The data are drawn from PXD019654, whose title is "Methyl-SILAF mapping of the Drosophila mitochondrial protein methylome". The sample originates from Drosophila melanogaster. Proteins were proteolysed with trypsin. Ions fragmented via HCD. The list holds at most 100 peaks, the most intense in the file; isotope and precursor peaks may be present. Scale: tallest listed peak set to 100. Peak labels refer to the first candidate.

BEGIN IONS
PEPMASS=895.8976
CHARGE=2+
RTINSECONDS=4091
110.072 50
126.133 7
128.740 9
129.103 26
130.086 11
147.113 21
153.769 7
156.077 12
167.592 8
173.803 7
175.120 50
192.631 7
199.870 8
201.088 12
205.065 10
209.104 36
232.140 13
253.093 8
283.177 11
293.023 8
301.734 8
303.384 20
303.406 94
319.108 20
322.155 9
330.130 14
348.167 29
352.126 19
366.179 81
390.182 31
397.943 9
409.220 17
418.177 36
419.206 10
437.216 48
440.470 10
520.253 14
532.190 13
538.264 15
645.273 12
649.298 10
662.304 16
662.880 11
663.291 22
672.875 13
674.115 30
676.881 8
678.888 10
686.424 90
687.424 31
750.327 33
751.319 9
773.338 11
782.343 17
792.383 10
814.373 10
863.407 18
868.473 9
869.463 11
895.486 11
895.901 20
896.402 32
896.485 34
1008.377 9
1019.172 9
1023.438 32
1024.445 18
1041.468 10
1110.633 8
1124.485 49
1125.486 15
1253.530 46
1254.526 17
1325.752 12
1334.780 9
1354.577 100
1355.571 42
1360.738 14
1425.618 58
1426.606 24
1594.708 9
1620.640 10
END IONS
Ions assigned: imm H 110.072, y1 175.120, internal HA 209.104, internal DH 253.093, b3-H2O 348.167, b3 366.179, a4 409.220, b4-H2O 419.206, b4 437.216, b5-H2O 520.253, b5 538.264, y5-H2O 645.273, b6-H2O 649.298, y5 663.291, y6 750.327, y7 863.407, parent^2+ 895.901, parent^2+ 13C 896.402, y8 1023.438, y8 13C 1024.445, b9 1041.468, y9 1124.485, y9 13C 1125.486, y10 1253.530, y10 13C 1254.526, y11 1354.577, y11 13C 1355.571, y12 1425.618
Best match: LDHATETC(cam)LSNC(cam)VDR (prob. 99%)
Mods: carbamidomethylation on C8 and carbamidomethylation on C12; Formula: C70H115N23O28S2; Theoretical neutral mass: 1789.7723 Da; Error: +4.6 ppm; Explained intensity: 50%; Bonds covered: 9 of 14; Stretches of unproven order: L1-H3, N11-D14